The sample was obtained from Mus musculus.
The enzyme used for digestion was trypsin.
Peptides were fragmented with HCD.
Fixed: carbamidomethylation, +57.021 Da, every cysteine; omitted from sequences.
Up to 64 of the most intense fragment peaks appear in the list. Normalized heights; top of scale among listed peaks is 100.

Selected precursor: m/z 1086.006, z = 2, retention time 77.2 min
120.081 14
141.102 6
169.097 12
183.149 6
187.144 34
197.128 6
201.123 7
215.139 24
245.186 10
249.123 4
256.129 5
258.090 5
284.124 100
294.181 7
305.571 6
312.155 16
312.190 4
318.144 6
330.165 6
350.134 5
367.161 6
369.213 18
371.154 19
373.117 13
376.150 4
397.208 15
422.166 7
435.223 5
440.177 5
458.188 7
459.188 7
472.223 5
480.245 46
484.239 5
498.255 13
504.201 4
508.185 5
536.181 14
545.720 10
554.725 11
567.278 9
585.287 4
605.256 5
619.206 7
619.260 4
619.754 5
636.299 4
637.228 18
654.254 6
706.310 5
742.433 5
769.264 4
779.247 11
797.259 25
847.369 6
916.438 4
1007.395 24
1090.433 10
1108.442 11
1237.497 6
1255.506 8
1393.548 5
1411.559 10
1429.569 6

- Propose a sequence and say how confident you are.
  CPDYTCPITFSSPADITIL 0.99

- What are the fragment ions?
  y2 245.186
y7 742.433
b2 258.090
b3 373.117
b4 536.181
b5 637.228
b6 797.259
b8 1007.395
b9 1108.442
b10 1255.506
b12 1429.569
b6-H2O 779.247
b9-H2O 1090.433
b10-H2O 1237.497
b12-H2O 1411.559
a4 508.185
a6 769.264
SPA internal 256.129
PAD internal 284.124
PIT-H2O internal 294.181
DIT-H2O internal 312.155
PIT internal 312.190
DIT internal 330.165
SPAD internal 371.154
PDY internal 376.150
PADI internal 397.208
TCPI internal 472.223
PADIT internal 498.255
immonium F 120.081

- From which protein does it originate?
  Collagen alpha-1(VI) chain (Col6a1, Q04857), residues 812 to 830.

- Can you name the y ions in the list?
  y2 and y7.

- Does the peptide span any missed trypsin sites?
  None were missed.